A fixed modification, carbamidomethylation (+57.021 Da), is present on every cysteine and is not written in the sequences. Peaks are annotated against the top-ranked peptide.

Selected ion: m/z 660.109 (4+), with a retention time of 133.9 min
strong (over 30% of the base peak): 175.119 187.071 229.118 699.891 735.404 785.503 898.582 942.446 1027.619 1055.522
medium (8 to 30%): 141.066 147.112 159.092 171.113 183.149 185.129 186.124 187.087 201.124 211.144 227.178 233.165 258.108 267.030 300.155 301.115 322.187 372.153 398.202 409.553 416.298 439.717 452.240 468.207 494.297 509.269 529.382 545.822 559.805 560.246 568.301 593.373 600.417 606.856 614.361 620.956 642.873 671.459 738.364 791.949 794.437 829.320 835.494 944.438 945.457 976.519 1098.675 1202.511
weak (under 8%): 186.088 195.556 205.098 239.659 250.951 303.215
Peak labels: y1 +R (175.119) | y2 +K (303.215) | y3 +I (416.298) | y4 +I (529.382) | y5 +A (600.417) | y6 +A (671.459) | y7 +N (785.503) | y8 +L (898.582) | y9 +E (1027.619) | y10 +A (1098.675) | y11^2+ +N (606.856) | y13^2+ +DA (699.891) | y14^2+ +A (735.404) | y15^2+ +I (791.949) | b2 +PL (211.144) | b5 +IDE (568.301) | b9 (942.446) | b10 +I (1055.522) | b7-18 (738.364) | a2 (183.149) | internal IA (185.129) | internal AN (186.088) | internal GE (187.071) | internal ID-28 (201.124) | internal LI (227.178) | internal ID (229.118) | internal ADA (258.108) | internal GEI (300.155) | internal DAN (301.115) | internal ADAN (372.153)
Putative IDs:
  PLIDESTGEIIADANAELNAAIIKR, probability 0.99
Modified residues: none | Intensity explained: 65% | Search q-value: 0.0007 | Protein: DNA-directed RNA polymerase subunit beta (rpoB, Q6MJ09) | Location: 320-344 | Species: Bdellovibrio bacteriovorus | Neutral mass: 2636.407 Da

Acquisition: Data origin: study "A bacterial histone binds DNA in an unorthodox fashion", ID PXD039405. The study tests whether the histone-fold protein Bd0055 is an abundant chromatin component in the predatory bacterium Bdellovibrio bacteriovorus. Label-free proteomics was done on whole cell extracts of attack-phase cells and on sucrose-gradient fractions (soluble top fraction versus nucleoid fraction) to measure protein abundance and nucleoid enrichment. This deposit holds whole cell extract runs and top-fraction runs, each in duplicate. Enzyme used for proteolysis: trypsin. The peptide ions were fragmented by HCD.